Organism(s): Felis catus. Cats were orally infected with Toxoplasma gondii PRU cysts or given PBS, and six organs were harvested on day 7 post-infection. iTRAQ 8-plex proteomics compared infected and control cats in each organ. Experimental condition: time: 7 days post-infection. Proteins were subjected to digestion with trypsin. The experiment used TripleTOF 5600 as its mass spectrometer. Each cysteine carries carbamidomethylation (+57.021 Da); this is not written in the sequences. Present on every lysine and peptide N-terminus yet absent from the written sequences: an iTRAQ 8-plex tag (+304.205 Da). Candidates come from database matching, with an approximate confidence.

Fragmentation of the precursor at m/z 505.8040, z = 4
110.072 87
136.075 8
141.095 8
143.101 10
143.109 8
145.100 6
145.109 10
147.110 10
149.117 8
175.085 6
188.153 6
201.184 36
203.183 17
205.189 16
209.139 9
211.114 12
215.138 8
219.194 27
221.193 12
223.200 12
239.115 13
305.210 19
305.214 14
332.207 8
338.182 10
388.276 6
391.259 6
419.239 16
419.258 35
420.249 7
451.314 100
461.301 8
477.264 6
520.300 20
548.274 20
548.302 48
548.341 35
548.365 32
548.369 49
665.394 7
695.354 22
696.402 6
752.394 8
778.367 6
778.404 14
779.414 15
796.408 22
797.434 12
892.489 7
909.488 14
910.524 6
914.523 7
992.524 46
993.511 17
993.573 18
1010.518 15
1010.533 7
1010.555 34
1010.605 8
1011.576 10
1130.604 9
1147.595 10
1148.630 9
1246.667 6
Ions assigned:
- 110.072: H immonium
- 215.138: internal TI
- 305.210: tag ion
- 338.182: internal THV
- 391.259: a1+
- 419.258: b1+
- 451.314: y1+
- 520.300: a2+
- 548.302: b2+
- 548.369: y2+
- 695.354: b3+
- 778.404: b4-H2O+
- 796.408: b4+
- 909.488: b5+
- 992.524: b6-H2O+
- 993.511: b6-NH3+
- 1010.555: b6+
- 1010.605: precursor++
- 1147.595: b7+
- 1246.667: b8+
Peptide call: NEFTITHVLIPK 99%
Bonds covered: 10 of 11
Observed mass: 2019.187 Da
Residues whose order the peaks leave open: none